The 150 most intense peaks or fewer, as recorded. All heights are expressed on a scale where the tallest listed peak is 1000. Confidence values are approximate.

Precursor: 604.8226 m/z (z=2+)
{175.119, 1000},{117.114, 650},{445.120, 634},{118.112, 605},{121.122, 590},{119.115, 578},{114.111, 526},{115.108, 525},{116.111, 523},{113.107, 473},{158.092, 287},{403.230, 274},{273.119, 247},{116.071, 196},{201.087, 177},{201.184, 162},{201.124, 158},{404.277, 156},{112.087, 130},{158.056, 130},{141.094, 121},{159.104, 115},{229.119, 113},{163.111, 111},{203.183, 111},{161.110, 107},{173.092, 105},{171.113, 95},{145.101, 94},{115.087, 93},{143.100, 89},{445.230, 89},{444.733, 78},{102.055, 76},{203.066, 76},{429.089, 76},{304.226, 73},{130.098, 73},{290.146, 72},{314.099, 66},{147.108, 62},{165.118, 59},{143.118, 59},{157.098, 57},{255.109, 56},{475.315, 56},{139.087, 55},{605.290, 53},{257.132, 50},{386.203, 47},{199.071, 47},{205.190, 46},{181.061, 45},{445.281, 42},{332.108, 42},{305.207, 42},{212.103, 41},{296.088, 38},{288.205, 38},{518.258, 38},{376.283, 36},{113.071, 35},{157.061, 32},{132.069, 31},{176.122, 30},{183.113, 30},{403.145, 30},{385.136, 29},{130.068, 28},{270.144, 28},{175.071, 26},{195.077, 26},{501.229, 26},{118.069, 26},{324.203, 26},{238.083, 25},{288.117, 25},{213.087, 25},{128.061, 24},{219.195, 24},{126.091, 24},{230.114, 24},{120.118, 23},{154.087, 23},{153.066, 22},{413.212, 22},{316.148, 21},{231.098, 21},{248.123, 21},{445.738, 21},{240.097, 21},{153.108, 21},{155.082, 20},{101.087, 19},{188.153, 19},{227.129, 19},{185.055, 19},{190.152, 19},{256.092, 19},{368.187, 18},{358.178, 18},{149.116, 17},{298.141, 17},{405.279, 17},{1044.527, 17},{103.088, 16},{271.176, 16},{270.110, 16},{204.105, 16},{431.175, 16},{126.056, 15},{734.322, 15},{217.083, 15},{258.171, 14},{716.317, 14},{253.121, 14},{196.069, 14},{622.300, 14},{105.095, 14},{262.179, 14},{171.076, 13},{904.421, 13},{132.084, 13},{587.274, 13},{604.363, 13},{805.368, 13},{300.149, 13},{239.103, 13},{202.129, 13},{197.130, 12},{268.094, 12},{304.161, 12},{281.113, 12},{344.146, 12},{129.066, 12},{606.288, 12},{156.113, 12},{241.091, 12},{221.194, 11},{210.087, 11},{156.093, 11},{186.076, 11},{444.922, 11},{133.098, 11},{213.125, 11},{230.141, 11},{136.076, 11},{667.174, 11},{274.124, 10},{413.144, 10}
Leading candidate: (itraq8)-VAESDLDR
Certainty: near certain
Modifications: an iTRAQ 8-plex tag on the N-terminus
Mass error: -3.7 ppm
Bond coverage: 6 of 7
Protein: RCG51066 (Elmod2, A6IYF4)
Position in protein: 65-72
Observed mass: 1207.631 Da
Order not shown by the fragments: E3-S4
Matched peaks: immonium E (102.055), immonium R-NH3 (112.087), tag reporter (113.107), tag reporter (114.111), tag reporter (115.108), tag reporter (116.111), tag reporter (117.114), tag reporter (118.112), tag reporter (119.115), tag reporter (120.118), tag reporter (121.122), y1-NH3 (158.092), y1 (175.119), y1 isotope (176.122), AES-H2O internal (270.110), y2-NH3 (273.119), y2-NH3 isotope (274.124), AES internal (288.117), y2 (290.146), SDL-H2O internal (298.141), whole tag (305.207), ESD-H2O internal (314.099), SDL internal (316.148), ESD internal (332.108), DLD internal (344.146), a1 (376.283), y3-NH3 (386.203), AESD internal (403.145), y3 (403.230), b1 (404.277), b1 isotope (405.279), SDLD internal (431.175), b2 (475.315), y4-NH3 (501.229), y4 (518.258), y5-H2O (587.274), y6-H2O (716.317), y6 (734.322), y7 (805.368)

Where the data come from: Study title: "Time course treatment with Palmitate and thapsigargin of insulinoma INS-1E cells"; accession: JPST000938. The sample is from Rattus rattus. The sample: material: INS-1E insulinoma cells; strain: INS-1E. Protein digestion was performed with trypsin. Mass spectrometer: LTQ Orbitrap Velos. Fragmentation method: HCD.